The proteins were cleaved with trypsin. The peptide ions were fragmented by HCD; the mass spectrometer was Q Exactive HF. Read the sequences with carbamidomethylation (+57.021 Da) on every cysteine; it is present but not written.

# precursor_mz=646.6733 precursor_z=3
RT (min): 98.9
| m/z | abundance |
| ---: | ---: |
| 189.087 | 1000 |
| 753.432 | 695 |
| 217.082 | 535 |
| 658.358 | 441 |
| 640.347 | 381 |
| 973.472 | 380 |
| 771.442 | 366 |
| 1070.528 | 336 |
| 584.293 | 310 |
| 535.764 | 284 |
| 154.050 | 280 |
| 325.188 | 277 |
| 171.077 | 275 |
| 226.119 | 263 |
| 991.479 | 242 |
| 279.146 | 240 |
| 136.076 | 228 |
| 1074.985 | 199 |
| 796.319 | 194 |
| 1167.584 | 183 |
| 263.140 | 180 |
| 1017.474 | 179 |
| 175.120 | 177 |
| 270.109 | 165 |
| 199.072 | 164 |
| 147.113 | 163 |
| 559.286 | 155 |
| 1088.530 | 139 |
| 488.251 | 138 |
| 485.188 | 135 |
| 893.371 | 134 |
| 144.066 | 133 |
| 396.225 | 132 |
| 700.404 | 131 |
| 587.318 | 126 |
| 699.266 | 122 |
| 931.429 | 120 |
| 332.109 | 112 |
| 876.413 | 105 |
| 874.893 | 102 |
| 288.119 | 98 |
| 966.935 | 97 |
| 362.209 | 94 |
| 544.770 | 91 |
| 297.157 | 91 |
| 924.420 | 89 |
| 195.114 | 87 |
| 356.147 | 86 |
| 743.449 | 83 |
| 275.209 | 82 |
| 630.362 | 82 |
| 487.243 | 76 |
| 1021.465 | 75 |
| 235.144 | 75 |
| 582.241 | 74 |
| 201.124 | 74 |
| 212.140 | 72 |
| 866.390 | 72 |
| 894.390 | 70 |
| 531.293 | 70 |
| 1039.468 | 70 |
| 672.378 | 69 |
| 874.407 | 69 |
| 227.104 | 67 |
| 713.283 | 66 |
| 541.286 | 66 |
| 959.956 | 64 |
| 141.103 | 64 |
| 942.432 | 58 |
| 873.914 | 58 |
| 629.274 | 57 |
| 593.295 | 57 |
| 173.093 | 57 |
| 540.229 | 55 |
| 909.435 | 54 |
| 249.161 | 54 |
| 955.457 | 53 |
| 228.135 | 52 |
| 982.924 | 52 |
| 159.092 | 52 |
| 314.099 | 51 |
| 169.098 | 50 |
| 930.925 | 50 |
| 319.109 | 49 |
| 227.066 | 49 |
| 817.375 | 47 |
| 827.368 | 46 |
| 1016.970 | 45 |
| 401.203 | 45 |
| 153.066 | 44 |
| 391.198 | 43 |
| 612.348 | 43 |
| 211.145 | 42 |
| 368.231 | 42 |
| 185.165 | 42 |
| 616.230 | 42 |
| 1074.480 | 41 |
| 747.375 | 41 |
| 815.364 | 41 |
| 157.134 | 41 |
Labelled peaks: none
Candidate: not identified